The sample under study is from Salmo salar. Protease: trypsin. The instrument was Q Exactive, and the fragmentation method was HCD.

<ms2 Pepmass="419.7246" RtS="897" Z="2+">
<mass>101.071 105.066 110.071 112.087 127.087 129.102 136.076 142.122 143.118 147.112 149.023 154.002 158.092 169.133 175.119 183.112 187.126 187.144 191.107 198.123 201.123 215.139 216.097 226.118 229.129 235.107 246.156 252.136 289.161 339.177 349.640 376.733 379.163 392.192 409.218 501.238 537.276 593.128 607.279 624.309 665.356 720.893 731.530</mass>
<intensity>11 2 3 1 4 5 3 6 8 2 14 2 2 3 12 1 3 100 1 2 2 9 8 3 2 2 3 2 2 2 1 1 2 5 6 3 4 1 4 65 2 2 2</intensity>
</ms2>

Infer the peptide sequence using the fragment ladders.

Precursor m/z = 419.7246, charge = 2+, neutral mass = 837.435 Da.

y series, read from the C-terminus, beginning at water plus a proton (19.018):
y1 175.119: +156.101 = R
y2 246.156: +71.037 = A
y3 409.218: +163.062 = Y
y4 537.276: +128.058 = Q
y5 624.309: +87.033 = S
Whole peptide (MH+) minus the last y ion: 214.13 = a gap, perhaps L/I + T

From these steps alone: [214.13]SQYAR.

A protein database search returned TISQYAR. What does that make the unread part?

TI accounts for the 214.13 gap (calc. 214.132).
The whole peptide comes to 837.434 Da, against 837.435 measured.

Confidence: almost certain, 99%
Identified fragments: 101.07 imm Q | 112.09 imm R-NH3 | 136.08 imm Y | 158.09 y1-NH3+ | 175.12 y1+ | 183.11 internal IS-H2O | 187.14 a2+ | 201.12 internal IS | 215.14 b2+ | 216.10 internal SQ | 229.13 y2-NH3+ | 235.11 internal YA | 246.16 y2+ | 379.16 internal SQY | 392.19 y3-NH3+ | 409.22 y3+ | 537.28 y4+ | 607.28 y5-NH3+ | 624.31 y5+